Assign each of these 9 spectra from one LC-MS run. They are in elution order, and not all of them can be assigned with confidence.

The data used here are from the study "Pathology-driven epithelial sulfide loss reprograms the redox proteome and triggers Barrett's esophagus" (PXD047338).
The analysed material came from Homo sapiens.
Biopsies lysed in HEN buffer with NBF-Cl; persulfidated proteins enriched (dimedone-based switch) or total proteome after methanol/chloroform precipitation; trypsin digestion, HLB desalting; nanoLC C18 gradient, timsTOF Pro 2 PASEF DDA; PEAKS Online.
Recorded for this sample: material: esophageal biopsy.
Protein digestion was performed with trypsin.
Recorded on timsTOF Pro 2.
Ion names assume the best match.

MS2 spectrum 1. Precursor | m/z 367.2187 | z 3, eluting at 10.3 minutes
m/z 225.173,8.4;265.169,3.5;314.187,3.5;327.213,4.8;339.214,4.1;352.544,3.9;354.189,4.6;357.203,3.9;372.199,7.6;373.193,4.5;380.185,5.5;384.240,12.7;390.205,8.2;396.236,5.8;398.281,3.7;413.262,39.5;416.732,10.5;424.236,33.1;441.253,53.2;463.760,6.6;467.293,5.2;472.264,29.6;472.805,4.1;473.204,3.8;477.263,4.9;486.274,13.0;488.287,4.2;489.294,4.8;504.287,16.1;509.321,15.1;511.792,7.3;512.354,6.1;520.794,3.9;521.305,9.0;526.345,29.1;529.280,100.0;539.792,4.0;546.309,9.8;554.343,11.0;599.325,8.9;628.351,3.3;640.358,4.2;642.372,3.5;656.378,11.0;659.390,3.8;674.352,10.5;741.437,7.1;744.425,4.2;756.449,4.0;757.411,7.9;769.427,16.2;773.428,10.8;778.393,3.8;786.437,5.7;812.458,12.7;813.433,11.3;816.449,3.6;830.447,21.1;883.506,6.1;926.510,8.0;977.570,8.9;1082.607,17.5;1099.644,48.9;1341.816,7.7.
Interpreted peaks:
- y(4), 489.294
- y(5) +G, 546.309
- y(6) +L, 659.390
- y(8) +GG, 773.428
- y(9) +G, 830.447
- b(3) +RLG, 327.213
- b(4) +G, 384.240
- b(5) +G, 441.253
- b(6) +L, 554.343
- b(9) +GGT, 769.427
- y(4)-17, 472.264
- y(5)-17, 529.280
- y(6)-17, 642.372
- y(9)-18, 812.458
- y(9)-17, 813.433
- y(10)-17, 926.510
- y(10)-17(2+), 463.760
- b(5)-17, 424.236
- a(5), 413.262
- a(6), 526.345
- a(9), 741.437
- precursor, 1099.644
- GGTR internal, 372.199
Match: RLGGGLGGTRR [0.99]

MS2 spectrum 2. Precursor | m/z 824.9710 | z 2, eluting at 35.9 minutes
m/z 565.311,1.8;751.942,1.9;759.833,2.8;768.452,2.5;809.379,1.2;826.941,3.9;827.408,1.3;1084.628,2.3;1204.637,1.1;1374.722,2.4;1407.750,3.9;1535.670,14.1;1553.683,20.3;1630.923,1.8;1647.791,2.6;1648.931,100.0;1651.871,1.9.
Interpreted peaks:
- y(11), 1084.628
- y(14) +GEH, 1407.750
- b(5), 565.311
- b(12), 1204.637
- b(14) +VA, 1374.722
- precursor, 1648.931
Match: IKGEHPGLSIGDVAKK [0.90]

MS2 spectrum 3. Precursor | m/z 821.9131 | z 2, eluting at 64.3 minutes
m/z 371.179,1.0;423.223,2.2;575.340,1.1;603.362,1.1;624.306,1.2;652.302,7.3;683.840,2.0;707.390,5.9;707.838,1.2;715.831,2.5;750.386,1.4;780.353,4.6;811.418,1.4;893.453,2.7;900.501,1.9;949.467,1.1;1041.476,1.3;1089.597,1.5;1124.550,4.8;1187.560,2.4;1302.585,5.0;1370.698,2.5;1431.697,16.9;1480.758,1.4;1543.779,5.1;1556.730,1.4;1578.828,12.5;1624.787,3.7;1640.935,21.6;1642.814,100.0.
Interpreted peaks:
- y(6), 652.302
- y(7) +Q, 780.353
- y(8) +I, 893.453
- y(10) +FM[Oxidation], 1187.560
- y(11) +D, 1302.585
- y(12)(2+) +K, 715.831
- y(13) +I, 1543.779
- b(5), 603.362
- b(6) +M[Oxidation], 750.386
- y(12)-64(2+), 683.840
Match: VIKDFM[Oxidation]IQGGDFTR [0.90]

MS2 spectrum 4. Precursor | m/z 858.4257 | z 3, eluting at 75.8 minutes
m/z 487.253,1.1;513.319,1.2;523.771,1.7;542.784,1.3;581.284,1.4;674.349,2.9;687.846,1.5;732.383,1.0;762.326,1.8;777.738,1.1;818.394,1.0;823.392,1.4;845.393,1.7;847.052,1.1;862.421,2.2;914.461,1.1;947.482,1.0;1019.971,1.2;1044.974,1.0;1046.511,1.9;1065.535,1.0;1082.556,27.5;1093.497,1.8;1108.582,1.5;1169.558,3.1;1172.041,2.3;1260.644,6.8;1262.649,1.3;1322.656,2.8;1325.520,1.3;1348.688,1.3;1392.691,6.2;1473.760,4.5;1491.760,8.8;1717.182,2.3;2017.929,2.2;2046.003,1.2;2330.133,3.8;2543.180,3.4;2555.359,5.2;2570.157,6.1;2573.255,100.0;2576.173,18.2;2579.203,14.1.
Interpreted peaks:
- y(5), 487.253
- y(11), 1169.558
- y(20), 2046.003
- b(9), 947.482
- b(10)(2+) +V, 523.771
- b(11)(2+) +D, 581.284
- b(12) +V, 1260.644
- b(13)(2+) +S, 674.349
- precursor, 2573.255
Match: LEGDLKGPHVDVSGPDIDIEGPEGK [0.90]

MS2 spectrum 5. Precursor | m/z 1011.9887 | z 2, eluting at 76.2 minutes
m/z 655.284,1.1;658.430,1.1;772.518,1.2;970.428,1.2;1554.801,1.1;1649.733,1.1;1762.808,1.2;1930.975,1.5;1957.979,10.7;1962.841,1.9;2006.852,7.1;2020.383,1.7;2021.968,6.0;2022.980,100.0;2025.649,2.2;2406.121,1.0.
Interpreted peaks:
- b(16)-17, 1649.733
- b(17)-17, 1762.808
- precursor, 2022.980
Match: FSM[Oxidation]PGFKGEGPDVDVSLPK [0.60]

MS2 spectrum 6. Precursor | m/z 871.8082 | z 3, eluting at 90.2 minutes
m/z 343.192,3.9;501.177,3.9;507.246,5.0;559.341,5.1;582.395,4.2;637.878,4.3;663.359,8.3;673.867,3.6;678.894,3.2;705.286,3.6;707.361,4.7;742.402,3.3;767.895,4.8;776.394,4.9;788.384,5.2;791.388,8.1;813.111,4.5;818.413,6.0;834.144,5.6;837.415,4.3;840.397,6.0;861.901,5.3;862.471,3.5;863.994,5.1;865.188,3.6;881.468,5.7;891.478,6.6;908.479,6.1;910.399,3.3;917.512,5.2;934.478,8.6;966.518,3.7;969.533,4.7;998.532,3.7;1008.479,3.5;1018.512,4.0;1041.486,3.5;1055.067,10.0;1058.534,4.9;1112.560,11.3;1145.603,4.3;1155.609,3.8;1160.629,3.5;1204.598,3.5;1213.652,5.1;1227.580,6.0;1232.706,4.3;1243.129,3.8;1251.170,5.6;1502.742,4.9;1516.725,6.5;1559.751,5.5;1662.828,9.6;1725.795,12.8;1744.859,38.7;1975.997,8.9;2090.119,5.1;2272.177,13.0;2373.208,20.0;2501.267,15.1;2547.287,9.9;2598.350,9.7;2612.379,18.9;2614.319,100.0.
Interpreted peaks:
- y(9), 1112.560
- y(10) +D, 1227.580
- b(3) +IQT, 343.192
- b(10), 1160.629
- y(7)-18, 818.413
- y(15)-18(2+), 881.468
- y(18)-18, 2090.119
- b(13)-18(2+), 742.402
Match: IQTYLQSTKPIIDLYEEM[Oxidation]GKVK [0.60]

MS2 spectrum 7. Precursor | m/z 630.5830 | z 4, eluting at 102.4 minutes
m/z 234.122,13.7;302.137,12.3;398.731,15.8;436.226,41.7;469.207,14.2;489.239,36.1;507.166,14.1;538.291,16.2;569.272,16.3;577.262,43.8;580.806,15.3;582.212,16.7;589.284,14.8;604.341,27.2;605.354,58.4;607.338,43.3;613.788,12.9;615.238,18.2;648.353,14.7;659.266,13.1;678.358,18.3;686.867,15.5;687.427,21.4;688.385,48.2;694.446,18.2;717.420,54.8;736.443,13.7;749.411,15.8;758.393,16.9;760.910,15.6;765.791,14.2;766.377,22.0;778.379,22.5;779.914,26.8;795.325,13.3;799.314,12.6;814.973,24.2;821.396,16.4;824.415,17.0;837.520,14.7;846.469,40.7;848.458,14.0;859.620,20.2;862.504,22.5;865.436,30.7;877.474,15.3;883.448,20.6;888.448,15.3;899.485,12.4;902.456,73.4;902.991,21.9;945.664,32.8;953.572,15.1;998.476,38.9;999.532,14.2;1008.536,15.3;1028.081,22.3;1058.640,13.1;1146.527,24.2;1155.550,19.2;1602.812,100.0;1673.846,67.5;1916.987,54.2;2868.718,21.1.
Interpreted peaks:
- y(5), 604.341
- y(6) +L, 717.420
- y(7) +E, 846.469
- y(18)(3+), 648.353
- b(14)(2+), 758.393
- b(15) +S, 1602.812
- b(16) +A, 1673.846
- y(8)-18, 899.485
Match: RGSFEVTLLRPDGSSAELWTGIK [0.90]

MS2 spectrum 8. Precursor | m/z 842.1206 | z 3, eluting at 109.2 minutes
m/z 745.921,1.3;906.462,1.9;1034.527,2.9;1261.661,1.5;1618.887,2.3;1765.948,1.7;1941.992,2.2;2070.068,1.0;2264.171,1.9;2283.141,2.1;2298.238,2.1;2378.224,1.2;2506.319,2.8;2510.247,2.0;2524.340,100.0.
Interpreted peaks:
- y(7), 906.462
- y(8) +Q, 1034.527
- y(10) +KV, 1261.661
- y(16), 1941.992
- y(17) +K, 2070.068
- b(13)(2+), 745.921
- b(14) +Q, 1618.887
- b(15) +F, 1765.948
- b(19), 2264.171
- b(20) +N, 2378.224
- precursor, 2524.340
Match: LLNNKFASFIDKVQFLEQQNK [0.90]

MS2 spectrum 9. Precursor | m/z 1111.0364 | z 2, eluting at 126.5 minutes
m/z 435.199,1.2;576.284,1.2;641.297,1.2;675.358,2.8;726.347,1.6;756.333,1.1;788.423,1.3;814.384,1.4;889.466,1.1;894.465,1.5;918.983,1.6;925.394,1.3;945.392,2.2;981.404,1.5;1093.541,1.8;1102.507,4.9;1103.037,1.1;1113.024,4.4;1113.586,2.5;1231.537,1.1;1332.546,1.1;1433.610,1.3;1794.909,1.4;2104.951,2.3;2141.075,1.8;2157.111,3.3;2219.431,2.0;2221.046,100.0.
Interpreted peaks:
- y(5), 641.297
- y(6) +D, 756.333
- y(11), 1231.537
- y(13) +TT, 1433.610
- b(5), 576.284
- b(6) +V, 675.358
- b(7) +L, 788.423
- b(8) +T, 889.466
- y(15)-18(2+), 814.384
- precursor-17(2+), 1102.507
- precursor, 2221.046
Match: [Gln->pyro-Glu]-QFGFIVLTTSAGIM[Oxidation]DHEEAR [0.90]